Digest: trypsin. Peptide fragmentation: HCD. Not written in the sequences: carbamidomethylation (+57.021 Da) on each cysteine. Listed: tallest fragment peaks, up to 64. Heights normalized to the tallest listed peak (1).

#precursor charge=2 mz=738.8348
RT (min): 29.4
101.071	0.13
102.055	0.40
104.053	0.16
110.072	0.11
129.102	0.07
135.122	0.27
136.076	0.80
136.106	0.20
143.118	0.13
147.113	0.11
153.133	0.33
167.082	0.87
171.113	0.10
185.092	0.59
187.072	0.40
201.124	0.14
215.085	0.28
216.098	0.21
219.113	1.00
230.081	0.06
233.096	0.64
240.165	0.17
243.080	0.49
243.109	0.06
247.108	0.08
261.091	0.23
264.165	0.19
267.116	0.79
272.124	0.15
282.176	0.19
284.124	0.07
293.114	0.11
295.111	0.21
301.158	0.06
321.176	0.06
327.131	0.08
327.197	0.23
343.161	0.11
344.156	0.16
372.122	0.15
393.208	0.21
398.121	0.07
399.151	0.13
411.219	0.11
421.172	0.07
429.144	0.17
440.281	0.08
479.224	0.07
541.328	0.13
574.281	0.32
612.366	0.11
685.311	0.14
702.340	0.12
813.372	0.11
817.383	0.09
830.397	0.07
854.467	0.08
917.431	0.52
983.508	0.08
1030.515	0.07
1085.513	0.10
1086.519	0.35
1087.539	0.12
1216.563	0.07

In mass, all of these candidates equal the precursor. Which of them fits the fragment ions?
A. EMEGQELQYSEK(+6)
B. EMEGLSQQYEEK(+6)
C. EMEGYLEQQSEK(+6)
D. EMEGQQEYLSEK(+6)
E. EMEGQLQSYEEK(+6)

It is B, EMEGLSQQYEEK(+6).

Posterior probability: 99%
Ions assigned:
ion	m/z
Q immonium	101.07
a(1)	102.06
M immonium	104.05
y(1)-H2O	135.12
Y immonium	136.08
y(1)-NH3	136.11
GL-CO internal	143.12
y(1)	153.13
GL internal	171.11
EG internal	187.07
LS internal	201.12
SQ internal	216.10
a(2)	233.10
b(2)-H2O	243.08
b(2)	261.09
y(2)-H2O	264.17
y(2)	282.18
YE internal	293.11
SQQ internal	344.16
b(3)-H2O	372.12
y(3)-H2O	393.21
y(3)	411.22
QYE internal	421.17
b(4)-H2O	429.14
y(4)	574.28
y(5)-NH3	685.31
y(5)	702.34
y(6)-NH3	813.37
y(6)	830.40
y(7)	917.43
y(8)	1030.52
y(9)	1087.54